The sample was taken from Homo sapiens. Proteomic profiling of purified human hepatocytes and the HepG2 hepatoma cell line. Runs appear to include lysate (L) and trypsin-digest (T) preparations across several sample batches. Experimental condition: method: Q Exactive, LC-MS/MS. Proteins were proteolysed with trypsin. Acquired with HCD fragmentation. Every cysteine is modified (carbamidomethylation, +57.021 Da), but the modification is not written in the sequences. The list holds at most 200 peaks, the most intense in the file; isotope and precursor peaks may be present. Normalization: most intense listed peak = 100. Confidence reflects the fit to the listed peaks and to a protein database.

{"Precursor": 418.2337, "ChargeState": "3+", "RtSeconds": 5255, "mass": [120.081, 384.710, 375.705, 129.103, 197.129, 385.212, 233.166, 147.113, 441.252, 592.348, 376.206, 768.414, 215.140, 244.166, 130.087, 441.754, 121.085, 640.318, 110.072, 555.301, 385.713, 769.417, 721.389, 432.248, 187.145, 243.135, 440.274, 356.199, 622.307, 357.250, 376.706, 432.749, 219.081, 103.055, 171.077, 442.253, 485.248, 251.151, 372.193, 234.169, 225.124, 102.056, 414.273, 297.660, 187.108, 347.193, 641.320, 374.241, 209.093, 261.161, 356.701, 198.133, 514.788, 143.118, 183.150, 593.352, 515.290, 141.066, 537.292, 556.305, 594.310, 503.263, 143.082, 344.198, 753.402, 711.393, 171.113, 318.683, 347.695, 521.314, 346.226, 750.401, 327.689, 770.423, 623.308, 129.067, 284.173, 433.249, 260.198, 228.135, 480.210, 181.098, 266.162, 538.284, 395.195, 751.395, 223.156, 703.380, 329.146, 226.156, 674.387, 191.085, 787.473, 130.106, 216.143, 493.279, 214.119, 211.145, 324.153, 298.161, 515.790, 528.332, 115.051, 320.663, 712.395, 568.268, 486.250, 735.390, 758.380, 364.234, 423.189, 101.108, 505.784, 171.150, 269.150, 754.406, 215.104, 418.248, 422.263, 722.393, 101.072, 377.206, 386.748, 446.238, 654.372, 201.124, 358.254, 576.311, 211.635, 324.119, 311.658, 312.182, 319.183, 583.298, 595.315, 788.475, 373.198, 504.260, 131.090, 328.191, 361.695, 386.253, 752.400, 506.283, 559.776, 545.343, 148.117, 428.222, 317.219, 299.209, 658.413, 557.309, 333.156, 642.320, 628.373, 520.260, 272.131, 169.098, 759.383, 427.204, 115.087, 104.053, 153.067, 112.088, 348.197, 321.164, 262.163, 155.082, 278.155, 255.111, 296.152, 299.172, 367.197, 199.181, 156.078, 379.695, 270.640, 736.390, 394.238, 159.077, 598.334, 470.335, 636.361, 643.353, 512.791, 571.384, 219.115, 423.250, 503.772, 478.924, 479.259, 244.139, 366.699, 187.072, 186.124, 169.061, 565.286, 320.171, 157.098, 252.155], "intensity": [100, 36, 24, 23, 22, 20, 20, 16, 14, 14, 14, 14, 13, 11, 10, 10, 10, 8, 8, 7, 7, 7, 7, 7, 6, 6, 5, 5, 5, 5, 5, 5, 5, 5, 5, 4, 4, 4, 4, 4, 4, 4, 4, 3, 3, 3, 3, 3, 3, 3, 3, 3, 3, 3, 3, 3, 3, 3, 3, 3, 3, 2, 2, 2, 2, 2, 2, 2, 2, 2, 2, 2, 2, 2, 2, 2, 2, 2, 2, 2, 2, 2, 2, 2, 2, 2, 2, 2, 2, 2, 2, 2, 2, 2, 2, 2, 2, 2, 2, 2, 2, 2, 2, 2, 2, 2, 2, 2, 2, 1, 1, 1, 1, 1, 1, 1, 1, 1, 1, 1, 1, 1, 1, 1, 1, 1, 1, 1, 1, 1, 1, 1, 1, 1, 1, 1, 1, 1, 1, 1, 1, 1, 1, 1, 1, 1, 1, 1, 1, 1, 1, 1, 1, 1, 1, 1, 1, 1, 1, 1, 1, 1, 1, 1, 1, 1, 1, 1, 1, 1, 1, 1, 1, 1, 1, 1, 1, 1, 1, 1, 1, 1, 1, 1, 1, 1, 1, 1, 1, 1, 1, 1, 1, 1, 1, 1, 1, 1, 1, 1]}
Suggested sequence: (-17.03)-QLFLGGVDRHK
ID confidence: very high
Monoisotopic mass: 1251.6724 Da; Matched intensity: 66%; Taxon: Homo sapiens
Interpreted peaks:
101.07	immonium Q
101.11	immonium K
110.07	immonium H
112.09	immonium R-NH3
115.05	internal GG
120.08	immonium F
121.09	immonium F M+1
129.10	y1-H2O
130.09	y1-NH3
130.11	y1-H2O M+1
131.09	y1-NH3 M+1
143.12	internal LG-CO
147.11	y1
148.12	y1 M+1
157.10	internal GV
171.11	internal LG
187.11	internal VD-CO
197.13	a2
198.13	a2 M+1
214.12	internal GGV
215.10	internal VD
225.12	b2
228.14	internal LGG
233.17	internal LF-CO
234.17	internal LF-CO M+1
261.16	internal LF
262.16	internal LF M+1
266.16	y2-H2O
269.15	y4-H2O(2+)
278.16	y4(2+)
284.17	y2
318.68	y5-H2O(2+)
319.18	y5-H2O(2+) M+1
327.69	y5(2+)
328.19	y5(2+) M+1
329.15	internal GGVD
344.20	a3
347.19	y6-H2O(2+)
347.70	y6-H2O(2+) M+1
348.20	y6-H2O(2+) M+2
356.20	y6(2+)
356.70	y6(2+) M+1
372.19	b3
373.20	b3 M+1
375.71	y7-H2O(2+)
376.21	y7-H2O(2+) M+1
376.71	y7-H2O(2+) M+2
377.21	y7-H2O(2+) M+3
384.71	y7(2+)
385.21	y7(2+) M+1
385.71	y7(2+) M+2
422.26	y3-H2O
423.25	y3-NH3
432.25	y8-H2O(2+)
432.75	y8-H2O(2+) M+1
433.25	y8-H2O(2+) M+2
440.27	y3
441.25	y8(2+)
441.75	y8(2+) M+1
442.25	y8(2+) M+2
505.78	y9-H2O(2+)
506.28	y9-H2O(2+) M+1
514.79	y9(2+)
515.29	y9(2+) M+1
515.79	y9(2+) M+2
537.29	y4-H2O
555.30	y4
556.31	y4 M+1
557.31	y4 M+2
636.36	y5-H2O
654.37	y5
711.39	y6
712.40	y6 M+1
750.40	y7-H2O
768.41	y7
769.42	y7 M+1
770.42	y7 M+2